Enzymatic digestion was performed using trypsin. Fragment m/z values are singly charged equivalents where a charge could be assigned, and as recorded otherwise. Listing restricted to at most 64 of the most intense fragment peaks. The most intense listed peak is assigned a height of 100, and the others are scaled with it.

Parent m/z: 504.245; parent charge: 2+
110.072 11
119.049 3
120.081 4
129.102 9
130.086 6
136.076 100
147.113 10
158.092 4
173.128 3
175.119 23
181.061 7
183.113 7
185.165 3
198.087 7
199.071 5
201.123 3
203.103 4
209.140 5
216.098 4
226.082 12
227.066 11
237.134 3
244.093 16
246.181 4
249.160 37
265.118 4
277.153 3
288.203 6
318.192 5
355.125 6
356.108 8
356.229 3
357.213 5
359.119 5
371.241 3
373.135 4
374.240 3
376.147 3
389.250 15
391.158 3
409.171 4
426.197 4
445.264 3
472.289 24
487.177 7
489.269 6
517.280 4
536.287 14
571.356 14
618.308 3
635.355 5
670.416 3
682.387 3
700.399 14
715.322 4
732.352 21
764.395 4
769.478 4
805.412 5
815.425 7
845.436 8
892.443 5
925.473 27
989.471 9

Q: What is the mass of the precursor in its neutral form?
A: 1006.475 Da [(m/z − 1.00728) × 2].

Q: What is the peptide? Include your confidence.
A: QDEVM(ox)TLR (99%)

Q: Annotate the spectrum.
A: 158.092 -> y1-17; 175.119 -> y1; 216.098 -> a2; 226.082 -> b2-18; 227.066 -> b2-17; 244.093 -> b2; 288.203 -> y2; 355.125 -> b3-18; 356.108 -> b3-17; 371.241 -> y3-18; 373.135 -> b3; 389.250 -> y3; 472.289 -> y4-64; 536.287 -> y4; 571.356 -> y5-64; 635.355 -> y5; 700.399 -> y6-64; 764.395 -> y6; 815.425 -> y7-64

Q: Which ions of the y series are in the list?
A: y1, y2, y3, y4, y5 and y6.